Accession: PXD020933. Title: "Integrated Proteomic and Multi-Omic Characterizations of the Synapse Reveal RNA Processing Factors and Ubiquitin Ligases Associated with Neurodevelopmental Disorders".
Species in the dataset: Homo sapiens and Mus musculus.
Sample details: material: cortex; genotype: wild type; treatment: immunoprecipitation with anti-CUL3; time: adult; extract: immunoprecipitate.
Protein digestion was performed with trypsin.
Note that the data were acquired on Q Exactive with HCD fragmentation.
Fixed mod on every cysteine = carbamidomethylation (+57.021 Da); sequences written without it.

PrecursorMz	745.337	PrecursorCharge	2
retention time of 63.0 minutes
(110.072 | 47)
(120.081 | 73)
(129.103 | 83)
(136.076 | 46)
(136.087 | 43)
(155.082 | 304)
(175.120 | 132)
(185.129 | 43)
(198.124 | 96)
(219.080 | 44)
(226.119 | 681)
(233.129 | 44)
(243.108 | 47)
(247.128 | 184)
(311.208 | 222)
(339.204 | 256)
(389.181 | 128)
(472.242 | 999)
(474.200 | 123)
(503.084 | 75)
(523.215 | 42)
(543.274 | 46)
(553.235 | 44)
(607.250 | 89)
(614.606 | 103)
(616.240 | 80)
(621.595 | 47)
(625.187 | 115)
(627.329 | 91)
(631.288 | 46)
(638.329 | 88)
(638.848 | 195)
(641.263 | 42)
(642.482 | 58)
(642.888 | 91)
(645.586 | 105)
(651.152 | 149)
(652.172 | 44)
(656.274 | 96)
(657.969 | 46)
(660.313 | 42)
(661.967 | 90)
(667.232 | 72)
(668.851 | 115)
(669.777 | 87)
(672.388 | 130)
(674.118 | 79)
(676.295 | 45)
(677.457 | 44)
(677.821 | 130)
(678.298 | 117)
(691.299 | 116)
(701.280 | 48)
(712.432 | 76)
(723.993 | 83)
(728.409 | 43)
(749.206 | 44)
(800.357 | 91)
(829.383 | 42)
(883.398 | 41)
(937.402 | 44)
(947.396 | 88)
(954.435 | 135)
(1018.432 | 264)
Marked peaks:
y2 +LD 247.128
y5 +PGA 472.242
y6 +A 543.274
y10 883.398
b2 +M(ox)A 219.080
b5 +PYQ 607.250
b9 947.396
b10 +A 1018.432
b2-CH4SO 155.082
b10-CH4SO 954.435
internal APG 226.119
internal PGAL 339.204
internal PYQ 389.181
Imm-Y 136.076
Candidate sequences:
* M(ox)APYQGPDAAPGALD (0.60)
* MAP(ox)YQGPDAAPGALD (0.05)
These differ only in where the modification sits.
Observed mass: 1488.659 Da